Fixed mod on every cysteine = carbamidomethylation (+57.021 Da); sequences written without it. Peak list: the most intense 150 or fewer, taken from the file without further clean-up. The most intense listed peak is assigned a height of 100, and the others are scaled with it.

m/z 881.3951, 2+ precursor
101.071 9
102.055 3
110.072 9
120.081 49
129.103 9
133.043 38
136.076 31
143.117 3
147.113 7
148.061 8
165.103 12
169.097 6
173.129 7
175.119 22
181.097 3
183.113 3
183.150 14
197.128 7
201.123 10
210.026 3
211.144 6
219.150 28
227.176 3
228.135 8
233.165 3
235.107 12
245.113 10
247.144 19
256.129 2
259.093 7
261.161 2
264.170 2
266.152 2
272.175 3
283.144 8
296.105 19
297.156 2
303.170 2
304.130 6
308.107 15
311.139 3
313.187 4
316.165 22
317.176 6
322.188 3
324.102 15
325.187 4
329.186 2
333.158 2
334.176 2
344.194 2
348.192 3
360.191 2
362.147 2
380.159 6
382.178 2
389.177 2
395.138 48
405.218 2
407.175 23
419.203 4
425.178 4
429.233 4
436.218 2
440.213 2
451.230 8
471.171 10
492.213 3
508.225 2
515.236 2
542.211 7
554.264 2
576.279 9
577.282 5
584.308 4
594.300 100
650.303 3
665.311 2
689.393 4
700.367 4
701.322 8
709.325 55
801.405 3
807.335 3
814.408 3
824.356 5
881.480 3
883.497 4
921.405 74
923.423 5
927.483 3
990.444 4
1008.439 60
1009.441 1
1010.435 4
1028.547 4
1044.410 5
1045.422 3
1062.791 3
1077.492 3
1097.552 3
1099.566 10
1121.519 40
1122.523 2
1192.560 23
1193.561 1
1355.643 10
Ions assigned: 175.119 y1 +R, 322.188 y2 +F, 594.300 y5 +GTN, 709.325 y6 +D, 824.356 y7 +D, 921.405 y8 +P, 1008.439 y9 +S, 1121.519 y10 +L, 1192.560 y11 +A, 247.144 b2 +VF, 407.175 b3 +C, 419.203 y3-NH3, 807.335 y7-NH3, 219.150 a2, 173.129 int LS-CO, 183.113 int LS-H2O, 201.123 int LS, 235.107 int YA, 296.105 int CY-CO, 308.107 int FC, 324.102 int CY, 348.192 int YAL, 395.138 int CYA, 471.171 int FCY, 508.225 int CYAL, 542.211 int FCYA, 120.081 Imm-F, 133.043 Imm-C(cam), 136.076 Imm-Y, 1009.441 y9 iso1, 1122.523 y10 iso1, 1193.561 y11 iso1
Sequence: VFCYALSPDDGTNFR
Assignment confidence: 99%
Chemical formula: C78H112N20O25S
Calculated monoisotopic mass: 1760.7828 Da
Share of listed intensity explained: 67%
Backbone bonds with an ion: 11 of 14
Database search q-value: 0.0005
Organism: Mus musculus
Measured neutral mass: 1760.776 Da
Order not shown by the fragments: V1-F2, G11-N13

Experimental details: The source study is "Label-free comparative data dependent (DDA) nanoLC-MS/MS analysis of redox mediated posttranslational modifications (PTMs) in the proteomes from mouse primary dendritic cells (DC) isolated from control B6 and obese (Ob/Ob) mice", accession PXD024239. The sample was prepared from Mus musculus. Splenic dendritic cells (Flt3-L expanded) lysed; reduced (TCEP), alkylated (iodoacetamide), digested with Lys-C, trypsin and Glu-C; C18 desalted. Easy nLC 1000, 120 min gradient, Q Exactive HF positive DDA top15 HCD; technical duplicates. The proteins underwent trypsin digestion. The data come from Q Exactive HF.